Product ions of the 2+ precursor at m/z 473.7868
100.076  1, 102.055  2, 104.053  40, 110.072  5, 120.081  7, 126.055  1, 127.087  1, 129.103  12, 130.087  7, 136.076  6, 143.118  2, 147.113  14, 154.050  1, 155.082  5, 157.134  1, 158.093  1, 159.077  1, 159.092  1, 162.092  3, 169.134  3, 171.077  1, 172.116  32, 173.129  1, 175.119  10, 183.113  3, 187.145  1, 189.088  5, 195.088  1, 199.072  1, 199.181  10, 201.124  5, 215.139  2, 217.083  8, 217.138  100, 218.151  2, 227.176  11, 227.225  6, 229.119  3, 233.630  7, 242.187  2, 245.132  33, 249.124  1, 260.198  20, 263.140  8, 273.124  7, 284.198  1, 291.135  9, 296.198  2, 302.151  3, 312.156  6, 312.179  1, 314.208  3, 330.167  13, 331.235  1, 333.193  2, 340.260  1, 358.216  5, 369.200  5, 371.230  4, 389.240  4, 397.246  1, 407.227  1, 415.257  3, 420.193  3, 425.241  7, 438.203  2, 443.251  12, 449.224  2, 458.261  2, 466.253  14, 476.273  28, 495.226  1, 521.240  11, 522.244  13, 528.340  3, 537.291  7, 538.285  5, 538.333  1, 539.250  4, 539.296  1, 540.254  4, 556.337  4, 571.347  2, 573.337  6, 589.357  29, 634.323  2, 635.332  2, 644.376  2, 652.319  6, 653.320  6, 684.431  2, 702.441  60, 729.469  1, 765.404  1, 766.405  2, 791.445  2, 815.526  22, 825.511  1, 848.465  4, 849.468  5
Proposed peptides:
* MLLLSELK 0.99
Elemental formula: C43H79N9O12S
Precursor mass error: +2.3 ppm
Bonds covered: 7 of 7
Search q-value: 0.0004
Protein match: La ribonucleoprotein 6, translational regulator a (larp6a, Q6PHD4)
Protein positions: 171-178
Protein's organism: Danio rerio
Precursor neutral mass: 945.559 Da
Order not shown by the fragments: none
Explained peaks: E immonium 102.06, M immonium 104.05, y1-H2O 129.10, y1-NH3 130.09, y1 147.11, internal LS-CO 173.13, internal LS-H2O 183.11, internal SE-CO 189.09, internal SE-H2O 199.07, internal LL-CO 199.18, internal LS 201.12, internal SE 217.08, a2 217.14, internal LL 227.18, y2-H2O 242.19, b2 245.13, y2 260.20, internal LLS-H2O 296.20, internal LSE-H2O 312.16, internal LLS 314.21, internal LSE 330.17, internal LLL 340.26, b3 358.22, y3-H2O 371.23, y3 389.24, internal LLSE 443.25, y4-H2O 458.26, y4 476.27, y5-H2O 571.35, y5 589.36, y6-H2O 684.43, y6 702.44, y7 815.53

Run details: The biological material was derived from Danio rerio. The peptides result from digestion with trypsin. The fragments were produced by HCD.